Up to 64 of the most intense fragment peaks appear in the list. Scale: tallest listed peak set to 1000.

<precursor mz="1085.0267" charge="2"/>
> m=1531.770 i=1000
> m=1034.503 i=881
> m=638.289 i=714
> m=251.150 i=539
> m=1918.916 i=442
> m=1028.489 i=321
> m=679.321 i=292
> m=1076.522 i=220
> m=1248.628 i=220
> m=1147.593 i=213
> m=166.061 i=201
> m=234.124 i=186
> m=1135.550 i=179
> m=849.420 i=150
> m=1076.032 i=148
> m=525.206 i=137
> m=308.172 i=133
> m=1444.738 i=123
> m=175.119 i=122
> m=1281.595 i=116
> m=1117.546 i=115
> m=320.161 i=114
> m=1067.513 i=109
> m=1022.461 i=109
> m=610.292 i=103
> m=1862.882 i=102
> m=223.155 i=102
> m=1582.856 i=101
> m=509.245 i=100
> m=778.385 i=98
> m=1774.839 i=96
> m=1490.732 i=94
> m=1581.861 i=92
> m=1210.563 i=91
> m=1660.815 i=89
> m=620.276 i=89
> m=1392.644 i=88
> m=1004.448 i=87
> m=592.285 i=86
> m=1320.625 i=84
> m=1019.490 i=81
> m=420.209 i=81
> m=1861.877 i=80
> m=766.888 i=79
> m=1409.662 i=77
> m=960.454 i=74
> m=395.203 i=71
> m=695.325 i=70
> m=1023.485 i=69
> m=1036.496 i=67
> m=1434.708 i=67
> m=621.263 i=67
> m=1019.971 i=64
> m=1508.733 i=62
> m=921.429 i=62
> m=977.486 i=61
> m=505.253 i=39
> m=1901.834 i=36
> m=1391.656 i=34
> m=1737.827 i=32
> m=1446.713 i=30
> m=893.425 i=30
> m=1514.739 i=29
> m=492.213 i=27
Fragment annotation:
y(1) 175.119
a(2) 223.155
b(2) 251.150
b(3) 308.172
b(4) 395.203
b(5)-NH3 492.213
y(4) 505.253
b(5) 509.245
y(5) 592.285
a(6) 610.292
b(6)-H2O 620.276
b(6)-NH3 621.263
b(6) 638.289
y(6) 679.321
y(7) 778.385
y(8) 849.420
a(8) 893.425
b(8) 921.429
y(9)-NH3 960.454
y(9) 977.486
b(9)-H2O 1004.448
y(19)-H2O(2+) 1019.490
y(19)-NH3(2+) 1019.971
b(9) 1022.461
y(19)(2+) 1028.489
y(10) 1034.503
prec-H2O(2+) 1076.032
prec-NH3(2+) 1076.522
b(10)-H2O 1117.546
b(10) 1135.550
y(11) 1147.593
y(12) 1248.628
b(12) 1320.625
b(13) 1391.656
y(13) 1434.708
b(14) 1490.732
y(14)-NH3 1514.739
y(14) 1531.770
y(15) 1660.815
y(16) 1774.839
y(17) 1861.877
y(17) isotope 1862.882
y(18) 1918.916
First choice: IHGSNEPWTIGQAVSSGC(cam)IR
Confidence: high, 99%
Mods: carbamidomethylation on C18
Mass error: -2.0 ppm
Bond coverage: 17 of 19
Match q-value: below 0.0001
Stretches of unproven order: G17-I19

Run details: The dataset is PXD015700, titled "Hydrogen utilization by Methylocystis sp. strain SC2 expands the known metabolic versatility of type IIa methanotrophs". This sample is of Methylocystis hydrogenophila origin. Recorded for this sample: strain: SC2; material: cells. The sample was digested using trypsin. Source instrument: Q Exactive.